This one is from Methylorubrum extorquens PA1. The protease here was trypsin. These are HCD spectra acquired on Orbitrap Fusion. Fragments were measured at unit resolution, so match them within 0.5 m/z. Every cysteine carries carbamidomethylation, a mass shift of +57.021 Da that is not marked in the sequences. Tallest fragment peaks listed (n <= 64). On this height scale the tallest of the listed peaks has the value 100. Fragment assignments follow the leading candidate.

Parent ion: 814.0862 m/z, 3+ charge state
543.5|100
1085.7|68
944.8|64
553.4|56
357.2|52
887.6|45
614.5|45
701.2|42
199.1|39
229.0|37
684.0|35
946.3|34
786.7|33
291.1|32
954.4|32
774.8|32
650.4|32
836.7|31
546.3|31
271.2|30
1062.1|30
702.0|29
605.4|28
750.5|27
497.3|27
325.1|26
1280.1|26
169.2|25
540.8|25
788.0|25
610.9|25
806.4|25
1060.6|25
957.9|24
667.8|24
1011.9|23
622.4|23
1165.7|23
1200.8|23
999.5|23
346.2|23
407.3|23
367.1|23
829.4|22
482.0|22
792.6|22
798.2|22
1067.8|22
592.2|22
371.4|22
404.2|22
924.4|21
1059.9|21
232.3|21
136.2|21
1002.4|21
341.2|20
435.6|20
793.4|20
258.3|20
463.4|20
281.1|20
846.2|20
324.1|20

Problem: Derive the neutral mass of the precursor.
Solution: In daltons, 2439.237, from (m/z − 1.00728) × 3.

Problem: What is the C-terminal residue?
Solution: K (lysine).

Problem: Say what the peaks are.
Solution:
mz,ion
291.1,y3 +SGK
404.2,y4 +L
614.5,y6 +PL
887.6,y8 +WS
1085.7,y10 +PT
543.5,y10²⁺
1200.8,y11 +D
944.8,y18²⁺
229.0,b2 +VE
357.2,b3 +Q
553.4,b5 +PV
650.4,b6 +P
622.4,a6

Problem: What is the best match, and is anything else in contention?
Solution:
- VEQPVPTPSFASDPTWSPLLSGK [99%]

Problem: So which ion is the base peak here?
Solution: m/z 543.5 is assigned as y10²⁺, that is, the last 10 residues (PTWSPLLSGK), charge 2+.

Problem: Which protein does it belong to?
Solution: Tol-Pal system protein TolB (tolB, A0AAX3WHL1), residues 424 to 446.